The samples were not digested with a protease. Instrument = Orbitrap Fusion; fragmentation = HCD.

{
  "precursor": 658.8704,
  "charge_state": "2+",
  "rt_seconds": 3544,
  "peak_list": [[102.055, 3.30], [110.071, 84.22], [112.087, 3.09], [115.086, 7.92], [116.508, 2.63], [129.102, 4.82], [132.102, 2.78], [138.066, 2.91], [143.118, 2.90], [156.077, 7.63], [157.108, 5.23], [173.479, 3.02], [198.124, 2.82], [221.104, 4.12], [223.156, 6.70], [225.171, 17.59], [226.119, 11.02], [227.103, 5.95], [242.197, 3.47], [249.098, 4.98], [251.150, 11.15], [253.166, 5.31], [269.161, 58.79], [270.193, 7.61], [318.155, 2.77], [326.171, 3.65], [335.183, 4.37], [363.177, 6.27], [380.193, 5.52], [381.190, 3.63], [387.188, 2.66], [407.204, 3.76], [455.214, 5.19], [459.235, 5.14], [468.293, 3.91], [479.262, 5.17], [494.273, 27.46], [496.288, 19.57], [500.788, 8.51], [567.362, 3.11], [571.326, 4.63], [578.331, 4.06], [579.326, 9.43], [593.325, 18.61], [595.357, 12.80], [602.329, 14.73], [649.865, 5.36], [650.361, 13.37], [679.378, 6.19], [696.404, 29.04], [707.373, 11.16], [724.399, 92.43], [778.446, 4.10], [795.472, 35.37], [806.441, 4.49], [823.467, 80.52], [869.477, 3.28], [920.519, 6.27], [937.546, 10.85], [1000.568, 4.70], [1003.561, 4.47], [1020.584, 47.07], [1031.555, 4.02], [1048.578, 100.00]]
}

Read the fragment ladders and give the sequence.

The precursor's neutral mass is 1315.726 Da, given m/z 658.8704 and charge 2+.

Stepping through the y ions from the C-terminus, beginning from water plus a proton (19.018):
y1 132.102: +113.084 = L/I
y2 269.161: +137.059 = H
y4 494.273: +225.112 = possibly P + Q (order not shown)
Intact peptide (MH+) less the final y ion: 822.46 = a gap (residues unknown)

Reading the b ions from the N-terminus, with a proton (1.007) as the start:
b2 270.193: +269.186 = possibly L/I + R (order not shown)
b4 496.288: +226.095 = possibly E + P (order not shown)
b5 595.357: +99.069 = V
b6 724.399: +129.042 = E
b7 823.467: +99.068 = V
b8 920.519: +97.052 = P
b9 1048.578: +128.059 = Q
Subtracting water and the last b ion from MH+: 250.14 = possibly H + L/I (order not shown)

That gives {269.186}{226.095}VEVPQHL; these steps do not settle the rest. Leu and Ile weigh the same, so both are written L.

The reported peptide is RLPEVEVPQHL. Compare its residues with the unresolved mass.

269.186 = RL (calculated 269.185)
226.095 = PE (calculated 226.095)
The whole peptide comes to 1315.725 Da, against 1315.726 measured.

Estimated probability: 99%
Peak identities:
y1 132.10
y2 269.16
y4 494.27
b2 270.19
b4 496.29
b5 595.36
b6 724.40
b7 823.47
b8 920.52
b9 1048.58
b10(2+) 593.33
y2-18 251.15
y3-17 380.19
b2-17 253.17
b4-17 479.26
b5-17 578.33
b6-17 707.37
b7-17 806.44
b9-17 1031.56
a2 242.20
a4 468.29
a5 567.36
a6 696.40
a7 795.47
a9 1020.58
parent-18(2+) 649.87
parent-17(2+) 650.36
internal PQ-28 198.12
internal PQ 226.12
internal PE 227.10
internal PEV 326.17
internal PQH 363.18
internal PEVE 455.21
imm. E 102.06
imm. H 110.07
imm. R-17 112.09